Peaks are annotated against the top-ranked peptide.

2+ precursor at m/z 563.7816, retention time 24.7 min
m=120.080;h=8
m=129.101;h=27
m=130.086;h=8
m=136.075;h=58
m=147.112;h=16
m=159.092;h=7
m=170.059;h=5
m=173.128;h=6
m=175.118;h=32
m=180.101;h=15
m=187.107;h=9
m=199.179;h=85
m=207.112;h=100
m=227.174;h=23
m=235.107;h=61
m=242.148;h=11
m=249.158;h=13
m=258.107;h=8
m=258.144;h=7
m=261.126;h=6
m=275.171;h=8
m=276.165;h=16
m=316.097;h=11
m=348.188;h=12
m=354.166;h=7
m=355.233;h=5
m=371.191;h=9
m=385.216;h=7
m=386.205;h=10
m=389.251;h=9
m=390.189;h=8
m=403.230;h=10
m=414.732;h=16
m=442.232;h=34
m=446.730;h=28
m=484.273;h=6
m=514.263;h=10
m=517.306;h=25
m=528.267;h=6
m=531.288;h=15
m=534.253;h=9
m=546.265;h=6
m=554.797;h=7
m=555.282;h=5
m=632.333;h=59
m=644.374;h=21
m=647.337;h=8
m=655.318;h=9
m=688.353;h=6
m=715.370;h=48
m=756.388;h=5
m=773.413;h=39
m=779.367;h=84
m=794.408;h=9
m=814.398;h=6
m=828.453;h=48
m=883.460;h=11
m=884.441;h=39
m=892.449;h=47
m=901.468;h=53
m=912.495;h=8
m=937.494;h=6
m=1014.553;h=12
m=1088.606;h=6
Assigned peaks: 175.12 is y1 +R | 276.17 is y2 +T | 389.25 is y3 +I | 517.31 is y4 +Q | 632.33 is y5 +D | 779.37 is y6 +M[Oxidation] | 390.19 is y6++ | 892.45 is y7 +I | 446.73 is y7++ | 528.27 is y8++ +Y | 235.11 is b2 +AY | 348.19 is b3 +I | 715.37 is y6-CH4SO | 828.45 is y7-CH4SO | 414.73 is y7-CH4SO++ | 207.11 is a2 | 242.15 is internal QI | 261.13 is internal IM[Oxidation] | 136.08 is Y immonium
Peptide: AYIM[Oxidation]DQITR
Match confidence: 99%
Modified residues: oxidation on M4
Precursor error: -0.2 ppm
Matched intensity: 51%
Species: Caenorhabditis elegans
Order taken from the database: none

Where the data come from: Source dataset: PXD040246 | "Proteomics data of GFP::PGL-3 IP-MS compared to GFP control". The sample comes from Caenorhabditis elegans. Embryo extracts incubated with GFP-Trap beads, washed, boiled in SDS buffer, SDS-PAGE and in-gel digestion; nanoLC (C18, 73-min gradient) on Orbitrap Exploris 480 with FAIMS Pro (CV -45/-65), DDA, label-free quantification. Sample details: material: embryos; treatment: heat stress (26 °C); extract: GFP-Trap immunoprecipitation. The proteins underwent trypsin digestion. Recorded with HCD fragmentation (instrument: Orbitrap Exploris 480).